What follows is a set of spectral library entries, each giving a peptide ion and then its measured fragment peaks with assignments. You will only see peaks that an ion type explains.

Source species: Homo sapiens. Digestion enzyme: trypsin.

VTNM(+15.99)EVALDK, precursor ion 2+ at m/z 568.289
262.09/11.3 <NM(+15.99) internal>
391.13/10.5 <NM(+15.99)E internal>
444.19/4.4 <b(4)-H2O+>
446.26/23.0 <y(4)+>
459.22/2.8 <y(8)-H2O++>
462.20/3.7 <b(4)+>
468.23/28.7 <y(8)++>
490.20/7.3 <NM(+15.99)EV internal>
545.33/32.3 <y(5)+>
559.28/30.2 <parent-H2O++>
573.23/2.5 <b(5)-H2O+>
656.36/7.6 <y(6)-H2O+>
672.30/2.9 <b(6)-H2O+>
674.37/59.8 <y(6)+>
761.36/2.8 <b(7)+>
917.44/5.7 <y(8)-H2O+>
935.45/100.0 <y(8)+>
Match probability: 0.99

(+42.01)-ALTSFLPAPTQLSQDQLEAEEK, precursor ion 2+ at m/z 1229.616
397.21/18.8 <b(4)-H2O+>
405.20/8.2 <y(3)+>
415.22/7.3 <b(4)+>
476.24/5.2 <y(4)+>
544.28/100.0 <b(5)-H2O+>
562.29/47.4 <b(5)+>
608.34/6.5 <PAPTQL internal>
657.37/8.1 <b(6)-H2O+>
675.37/77.1 <b(6)+>
718.36/8.2 <y(6)+>
843.46/4.3 <b(8)+>
846.42/4.1 <y(7)+>
892.44/40.1 <y(16)++>
948.99/6.2 <y(17)++>
1066.03/3.4 <y(19)++>
1173.09/8.8 <y(21)++>
1176.54/7.5 <y(10)+>
1282.71/3.6 <b(12)+>
1283.71/4.5 <b(12)+ M+1>
1289.60/3.4 <y(11)+>
Match probability: 0.99